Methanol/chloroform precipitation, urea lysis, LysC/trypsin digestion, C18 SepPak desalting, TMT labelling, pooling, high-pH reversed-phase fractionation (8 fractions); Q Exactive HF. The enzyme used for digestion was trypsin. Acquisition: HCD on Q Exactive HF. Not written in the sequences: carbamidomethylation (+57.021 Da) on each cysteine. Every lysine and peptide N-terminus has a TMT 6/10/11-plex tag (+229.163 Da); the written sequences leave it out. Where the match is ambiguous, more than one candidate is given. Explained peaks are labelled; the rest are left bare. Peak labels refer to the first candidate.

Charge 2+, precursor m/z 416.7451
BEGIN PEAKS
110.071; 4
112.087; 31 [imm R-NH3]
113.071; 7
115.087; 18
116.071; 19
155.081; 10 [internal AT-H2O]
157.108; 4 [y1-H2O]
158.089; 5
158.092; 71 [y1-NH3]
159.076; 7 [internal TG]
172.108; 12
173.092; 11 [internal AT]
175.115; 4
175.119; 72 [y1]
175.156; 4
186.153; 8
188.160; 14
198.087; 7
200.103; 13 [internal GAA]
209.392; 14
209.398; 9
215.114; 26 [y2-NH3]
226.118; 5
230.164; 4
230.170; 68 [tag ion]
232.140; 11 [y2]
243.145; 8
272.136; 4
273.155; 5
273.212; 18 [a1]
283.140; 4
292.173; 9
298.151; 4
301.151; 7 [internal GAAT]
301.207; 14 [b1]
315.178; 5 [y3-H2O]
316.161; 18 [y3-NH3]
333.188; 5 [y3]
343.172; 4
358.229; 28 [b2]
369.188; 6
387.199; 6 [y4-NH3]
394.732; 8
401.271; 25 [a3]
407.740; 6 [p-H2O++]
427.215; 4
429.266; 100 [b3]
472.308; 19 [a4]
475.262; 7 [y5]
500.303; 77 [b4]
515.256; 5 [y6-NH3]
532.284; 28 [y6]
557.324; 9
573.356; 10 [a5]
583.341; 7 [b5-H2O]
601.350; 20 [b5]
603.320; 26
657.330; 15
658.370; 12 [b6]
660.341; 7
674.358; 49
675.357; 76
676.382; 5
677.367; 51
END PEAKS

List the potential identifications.
AGAATGR [firm]

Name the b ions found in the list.
b1, b2, b3, b4, b5 and b6.